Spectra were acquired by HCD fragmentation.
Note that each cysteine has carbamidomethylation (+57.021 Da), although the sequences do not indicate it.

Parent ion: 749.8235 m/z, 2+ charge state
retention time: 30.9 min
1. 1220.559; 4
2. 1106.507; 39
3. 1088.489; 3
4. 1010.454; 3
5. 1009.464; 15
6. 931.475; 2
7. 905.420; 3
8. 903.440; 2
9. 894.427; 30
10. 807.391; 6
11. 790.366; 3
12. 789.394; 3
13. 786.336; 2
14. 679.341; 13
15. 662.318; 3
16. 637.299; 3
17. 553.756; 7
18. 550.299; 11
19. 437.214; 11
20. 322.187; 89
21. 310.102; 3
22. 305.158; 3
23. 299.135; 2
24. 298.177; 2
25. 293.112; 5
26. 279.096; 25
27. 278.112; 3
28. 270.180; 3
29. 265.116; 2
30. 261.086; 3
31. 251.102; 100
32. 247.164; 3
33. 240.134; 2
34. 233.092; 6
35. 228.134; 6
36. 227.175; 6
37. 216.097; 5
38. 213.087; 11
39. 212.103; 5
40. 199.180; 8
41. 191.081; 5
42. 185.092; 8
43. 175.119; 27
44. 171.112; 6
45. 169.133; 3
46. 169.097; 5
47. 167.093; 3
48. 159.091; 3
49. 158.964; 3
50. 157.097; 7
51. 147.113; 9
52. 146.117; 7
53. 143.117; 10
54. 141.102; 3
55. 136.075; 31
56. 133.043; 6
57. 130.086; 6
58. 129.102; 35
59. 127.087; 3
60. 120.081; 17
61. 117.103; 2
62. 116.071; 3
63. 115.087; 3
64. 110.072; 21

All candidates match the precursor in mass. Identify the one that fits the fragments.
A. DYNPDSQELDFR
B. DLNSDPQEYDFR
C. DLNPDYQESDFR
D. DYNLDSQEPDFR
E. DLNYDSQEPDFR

Pick A, DYNPDSQELDFR. Totals of matched b and y ions: 12 for A, 3 for B, 3 for C, 7 for D and 3 for E.

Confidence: near certain, 99%
Peak labels:
ion	m/z
y1	175.119
y2	322.187
y3	437.214
y4	550.299
y5	679.341
y6	807.391
y7	894.427
y8	1009.464
y9	1106.507
y9²⁺	553.756
y10	1220.559
b2	279.096
y2-NH3	305.158
y5-NH3	662.318
y6-H2O	789.394
y6-NH3	790.366
y9-H2O	1088.489
b2-H2O	261.086
a2	251.102
PD-CO internal	185.092
NP internal	212.103
PD internal	213.087
SQ internal	216.097
YN internal	278.112
immonium F	120.081
immonium Y	136.075